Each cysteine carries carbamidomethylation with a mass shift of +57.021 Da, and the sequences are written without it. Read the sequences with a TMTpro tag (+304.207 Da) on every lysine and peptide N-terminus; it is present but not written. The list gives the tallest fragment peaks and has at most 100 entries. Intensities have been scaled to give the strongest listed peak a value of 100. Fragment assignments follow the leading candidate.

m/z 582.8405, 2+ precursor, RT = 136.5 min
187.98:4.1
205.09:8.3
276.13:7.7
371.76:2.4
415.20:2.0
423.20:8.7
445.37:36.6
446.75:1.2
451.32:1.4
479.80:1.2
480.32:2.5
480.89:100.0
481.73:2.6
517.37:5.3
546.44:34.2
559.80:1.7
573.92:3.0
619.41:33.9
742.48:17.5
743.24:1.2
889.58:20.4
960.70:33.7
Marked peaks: 205.09 (y1) | 276.13 (y2) | 415.20 (b2-H2O) | 423.20 (y3) | 546.44 (b3) | 573.92 (p-H2O^2+) | 619.41 (y5) | 742.48 (b5) | 889.58 (b6) | 960.70 (b7)
Candidates, best first:
* AGIPVFAW, probability 99%
Mods: only the fixed ones; Elemental formula: C52[13C]7H86N10[15N]2O12; Calculated monoisotopic mass: 1163.6664 Da; Precursor error: +0.1 ppm; Explained intensity: 51%; Bond coverage: 4 of 7; Specificity: one end was not made by the enzyme

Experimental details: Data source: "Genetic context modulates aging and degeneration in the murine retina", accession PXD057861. Sampled organism(s): Mus musculus. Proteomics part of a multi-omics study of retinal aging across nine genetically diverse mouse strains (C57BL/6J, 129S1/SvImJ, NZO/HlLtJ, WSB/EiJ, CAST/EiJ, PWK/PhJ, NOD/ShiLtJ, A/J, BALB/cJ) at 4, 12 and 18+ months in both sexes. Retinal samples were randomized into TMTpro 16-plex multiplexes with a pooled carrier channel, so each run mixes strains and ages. The sample: material: retina; mixed conditions: nine mouse strains at 4, 12 and 18 months, both sexes, plus pooled carrier channel. Cleavage enzyme: trypsin. The instrument was Orbitrap Eclipse, and the fragmentation method was CID. Fragment masses are of low resolution, good to about 0.5 m/z.